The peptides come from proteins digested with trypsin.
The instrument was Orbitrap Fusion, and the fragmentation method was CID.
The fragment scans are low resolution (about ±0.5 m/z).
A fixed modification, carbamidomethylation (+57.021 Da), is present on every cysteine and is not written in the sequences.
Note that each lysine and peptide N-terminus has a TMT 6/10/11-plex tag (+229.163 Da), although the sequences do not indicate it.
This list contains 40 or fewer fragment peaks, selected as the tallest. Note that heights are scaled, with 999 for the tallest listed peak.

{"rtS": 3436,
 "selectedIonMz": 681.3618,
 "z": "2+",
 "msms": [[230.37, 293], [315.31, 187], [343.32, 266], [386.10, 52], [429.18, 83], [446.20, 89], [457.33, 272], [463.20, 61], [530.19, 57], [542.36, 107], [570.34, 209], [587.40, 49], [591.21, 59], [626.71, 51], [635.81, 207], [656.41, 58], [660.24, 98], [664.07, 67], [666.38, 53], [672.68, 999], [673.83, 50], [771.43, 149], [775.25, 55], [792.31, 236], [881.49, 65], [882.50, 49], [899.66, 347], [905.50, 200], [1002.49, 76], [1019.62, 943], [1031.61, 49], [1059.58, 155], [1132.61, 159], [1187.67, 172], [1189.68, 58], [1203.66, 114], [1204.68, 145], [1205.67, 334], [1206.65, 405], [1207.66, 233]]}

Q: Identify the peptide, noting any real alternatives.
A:
#1 INLNSQCQR (confidence 99%)

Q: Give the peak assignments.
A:
463.20,y3
591.21,y4
792.31,y6
905.50,y7
1019.62,y8
343.32,b1
457.33,b2
570.34,b3
771.43,b5
899.66,b6
1059.58,b7
1187.67,b8
446.20,y3-NH3
660.24,y5-H2O
775.25,y6-NH3
1002.49,y8-NH3
666.38,b4-H2O
881.49,b6-H2O
315.31,a1
542.36,a3
656.41,a4
1031.61,a7
672.68,p-H2O(2+)